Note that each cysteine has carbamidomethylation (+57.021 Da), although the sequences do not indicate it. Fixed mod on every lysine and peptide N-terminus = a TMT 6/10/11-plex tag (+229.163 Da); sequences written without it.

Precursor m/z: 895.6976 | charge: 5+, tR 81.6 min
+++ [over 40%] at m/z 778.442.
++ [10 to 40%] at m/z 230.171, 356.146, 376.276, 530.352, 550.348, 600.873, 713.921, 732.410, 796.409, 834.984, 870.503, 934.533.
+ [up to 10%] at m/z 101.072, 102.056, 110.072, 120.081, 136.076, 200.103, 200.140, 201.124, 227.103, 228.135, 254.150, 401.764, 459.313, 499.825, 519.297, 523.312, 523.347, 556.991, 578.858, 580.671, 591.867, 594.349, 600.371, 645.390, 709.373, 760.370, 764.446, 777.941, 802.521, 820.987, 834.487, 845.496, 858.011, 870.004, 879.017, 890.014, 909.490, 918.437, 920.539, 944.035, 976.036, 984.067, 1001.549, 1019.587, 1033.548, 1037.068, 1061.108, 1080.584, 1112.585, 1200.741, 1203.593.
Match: QSKPVTTPEEIAQVATISANGDKDIGNIISDAM[+15.9949]K
ID confidence: 98%
Elemental formula: C182[13C]16H333N45[15N]4O64S; Calculated mass: 4473.4448 Da; Mass error: +1.5 ppm; Explained intensity: 80%; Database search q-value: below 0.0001; Protein match: 60 kDa heat shock protein, mitochondrial (Hspd1, P63038); Stretches of unproven order: Q1-K3, P4-V5, P8-E9, T16-N20, G21-D22, K23-I28
Peak assignments: 101.07 [imm Q] | 102.06 [imm E] | 200.10 [AQ internal] | 200.14 [QV-CO internal] | 201.12 [VT internal] | 227.10 [PE internal] | 228.14 [QV internal] | 230.17 [tag ion] | 356.15 [PEE internal] | 376.28 [y1] | 401.76 [b3^2] | 459.31 [y2-CH4SO] | 499.83 [b5^2] | 523.31 [y2] | 530.35 [y3-CH4SO] | 550.35 [b6^2] | 591.87 [b7-H2O^2] | 594.35 [y3] | 600.87 [b7^2] | 709.37 [y4] | 713.92 [b9^2] | 732.41 [y5-CH4SO] | 778.44 [b10^2] | 796.41 [y5] | 802.52 [b3] | 834.98 [b11^2] | 845.50 [y6-CH4SO] | 858.01 [y12-CH4SO^2] | 870.50 [b12^2] | 890.01 [y12^2] | 909.49 [y6] | 934.53 [b13^2] | 944.04 [y14-CH4SO^2] | 976.04 [y14^2] | 984.07 [b14^2] | 1019.59 [b15^2] | 1061.11 [b16-H2O^2] | 1200.74 [b7]

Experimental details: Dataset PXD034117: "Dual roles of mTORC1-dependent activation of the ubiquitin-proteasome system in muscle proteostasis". organism=Mus musculus. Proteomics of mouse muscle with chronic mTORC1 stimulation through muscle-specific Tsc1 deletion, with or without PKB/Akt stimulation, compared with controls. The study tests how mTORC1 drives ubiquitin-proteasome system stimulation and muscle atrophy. Sample conditions: material: skeletal muscle. Proteins were proteolysed with trypsin. What were the spectra measured on? Q Exactive HF.